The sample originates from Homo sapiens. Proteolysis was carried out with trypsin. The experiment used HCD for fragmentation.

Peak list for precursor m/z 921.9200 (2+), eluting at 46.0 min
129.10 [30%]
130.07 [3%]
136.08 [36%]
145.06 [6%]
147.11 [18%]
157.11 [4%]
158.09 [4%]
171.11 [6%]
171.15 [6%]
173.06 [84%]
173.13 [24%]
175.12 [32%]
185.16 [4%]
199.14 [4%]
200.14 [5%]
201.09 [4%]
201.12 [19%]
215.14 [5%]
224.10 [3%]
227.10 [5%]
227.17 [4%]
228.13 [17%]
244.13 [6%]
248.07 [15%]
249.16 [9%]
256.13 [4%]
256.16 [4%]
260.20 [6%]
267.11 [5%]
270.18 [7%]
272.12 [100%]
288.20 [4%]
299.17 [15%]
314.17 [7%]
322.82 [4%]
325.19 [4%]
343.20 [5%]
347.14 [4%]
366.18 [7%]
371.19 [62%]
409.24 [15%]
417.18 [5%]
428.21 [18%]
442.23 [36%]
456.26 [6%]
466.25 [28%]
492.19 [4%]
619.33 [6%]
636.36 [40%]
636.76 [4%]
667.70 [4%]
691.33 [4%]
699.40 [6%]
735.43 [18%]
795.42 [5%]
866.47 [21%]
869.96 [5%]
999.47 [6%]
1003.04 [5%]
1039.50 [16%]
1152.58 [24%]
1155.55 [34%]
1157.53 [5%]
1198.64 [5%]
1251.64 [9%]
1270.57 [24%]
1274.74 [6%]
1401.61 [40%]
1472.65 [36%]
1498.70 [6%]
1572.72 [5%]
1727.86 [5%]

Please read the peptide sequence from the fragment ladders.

Converting the precursor at m/z 921.9200 (2+) to neutral mass gives 1841.825 Da.

Here is the y series, read from the C-terminus and starting from water plus a proton (19.018):
y1 175.12: +156.10 = R
y3 409.24: +234.12 = possibly A + Y, or F + S, or H + P (order not shown)
y4 466.25: +57.01 = G
y6 636.36: +170.11 = possibly A + V, or G + L/I (order not shown)
y7 735.43: +99.07 = V
y8 866.47: +131.04 = M
y10 1155.55: +289.08 = possibly C(+57.02) + E (order not shown)
y11 1270.57: +115.02 = D
y12 1401.61: +131.04 = M
y13 1472.65: +71.04 = A
Whole peptide (MH+) minus the last y ion: 370.18 = a gap of unknown composition

The b-ion series, read from the N-terminus, with a start of 1.007 (one proton):
b(n) 173.06: +172.05 = possibly D + G (order not shown)
b(n) 272.12: +99.06 = V
b(n) 371.19: +99.07 = V
b(n) 442.23: +71.04 = A

So far the sequence reads [172.05 Da]VVAMD[289.08 Da]MV[170.11 Da]G[234.12 Da]R, with masses in place of the unread parts.

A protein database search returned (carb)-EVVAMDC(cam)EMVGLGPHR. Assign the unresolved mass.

172.05 = (carb)-E (calculated 172.048)
289.08 = C(cam)E (calculated 289.073)
170.11 = GL (calculated 170.106)
234.12 = PH (calculated 234.112)
Total: 1841.822 Da calculated, 1841.825 Da from the precursor.

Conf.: 99%
What each peak is: y1 (175.12) | y3 (409.24) | y4 (466.25) | y6 (636.36) | y7 (735.43) | y8 (866.47) | y10 (1155.55) | y11 (1270.57) | y12 (1401.61) | y13 (1472.65) | b1 (173.06) | b2 (272.12) | b3 (371.19) | b4 (442.23) | y1-18 (157.11) | y1-17 (158.09) | y6-17 (619.33) | a1 (145.06) | a2 (244.13) | a3 (343.20) | internal VA (171.11) | internal VV-28 (171.15) | internal VV (199.14) | internal GLG (228.13) | internal VVA (270.18) | internal GLGP (325.19) | internal VAMD (417.18)